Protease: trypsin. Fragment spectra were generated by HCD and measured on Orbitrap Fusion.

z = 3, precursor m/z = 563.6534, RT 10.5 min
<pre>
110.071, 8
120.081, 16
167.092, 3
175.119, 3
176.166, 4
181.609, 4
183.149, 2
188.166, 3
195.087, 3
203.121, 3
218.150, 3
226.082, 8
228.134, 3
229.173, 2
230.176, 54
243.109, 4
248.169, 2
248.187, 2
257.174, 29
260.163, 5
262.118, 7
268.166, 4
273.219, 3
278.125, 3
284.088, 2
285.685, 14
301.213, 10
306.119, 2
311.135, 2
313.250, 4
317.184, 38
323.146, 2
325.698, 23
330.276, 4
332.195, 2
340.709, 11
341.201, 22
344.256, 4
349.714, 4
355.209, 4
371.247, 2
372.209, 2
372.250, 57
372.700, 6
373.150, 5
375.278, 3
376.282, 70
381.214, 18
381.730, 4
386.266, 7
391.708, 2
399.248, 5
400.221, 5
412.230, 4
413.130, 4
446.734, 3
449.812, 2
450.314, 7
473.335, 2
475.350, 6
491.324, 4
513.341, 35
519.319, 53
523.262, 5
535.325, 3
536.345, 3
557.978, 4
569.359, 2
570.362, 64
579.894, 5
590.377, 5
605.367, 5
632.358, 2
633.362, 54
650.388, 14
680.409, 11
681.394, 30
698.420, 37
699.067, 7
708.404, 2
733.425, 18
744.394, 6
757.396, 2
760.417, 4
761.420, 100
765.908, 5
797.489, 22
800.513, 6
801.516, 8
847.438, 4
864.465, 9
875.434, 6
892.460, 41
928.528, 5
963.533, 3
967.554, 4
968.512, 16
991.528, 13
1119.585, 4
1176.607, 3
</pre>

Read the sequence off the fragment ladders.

The precursor, m/z 563.6534 with charge state 3+, has neutral mass 1687.938 Da.

y series, reading in from the C-terminus, initial value water plus a proton (19.018):
y1 376.282: +357.264 = K(+229.16)
y2 513.341: +137.059 = H
y3 570.362: +57.021 = G
y4 698.420: +128.058 = Q
y5 797.489: +99.069 = V
y6 928.528: +131.039 = M
Going from the last y ion to the whole peptide (MH+): 760.42 = a stretch that the mass alone does not identify

b ladder, starting at 1.007 for a proton, read from the N-terminus:
b1 301.213: +300.206 = A with the terminal +229.16
b2 372.250: +71.037 = A
b3 519.319: +147.069 = F
b4 633.362: +114.043 = N
b5 761.420: +128.058 = Q
b6 892.460: +131.040 = M
b7 991.528: +99.068 = V
b8 1119.585: +128.057 = Q
b9 1176.607: +57.022 = G
What is left from the last b ion to MH+ less water: 494.33 = maybe H + K(+229.16); order not shown

Calculated mass 1687.923 Da; matched peptide (+229.16)-AAFNQMVQGHK(+229.16).

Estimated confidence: 0.99
Fragment matches: imm(H) = 110.07; imm(F) = 120.08; GH-CO internal = 167.09; GH internal = 195.09; VQ internal = 228.13; NQ internal = 243.11; y2++ = 257.17; FN internal = 262.12; a1+ = 273.22; y3++ = 285.69; b1+ = 301.21; QGH internal = 323.15; y4-NH3++ = 341.20; a2+ = 344.26; y4++ = 349.71; b2+ = 372.25; y1+ = 376.28; y5++ = 399.25; a3+ = 491.32; y2+ = 513.34; b3+ = 519.32; precursor-NH3+++ = 557.98; y3+ = 570.36; a4+ = 605.37; b4+ = 633.36; y4-H2O+ = 680.41; y4-NH3+ = 681.39; y4+ = 698.42; a5+ = 733.43; b5-NH3+ = 744.39; b5+ = 761.42; y5+ = 797.49; a6+ = 864.47; b6-NH3+ = 875.43; b6+ = 892.46; y6+ = 928.53; a7+ = 963.53; b7+ = 991.53; b8+ = 1119.59; b9+ = 1176.61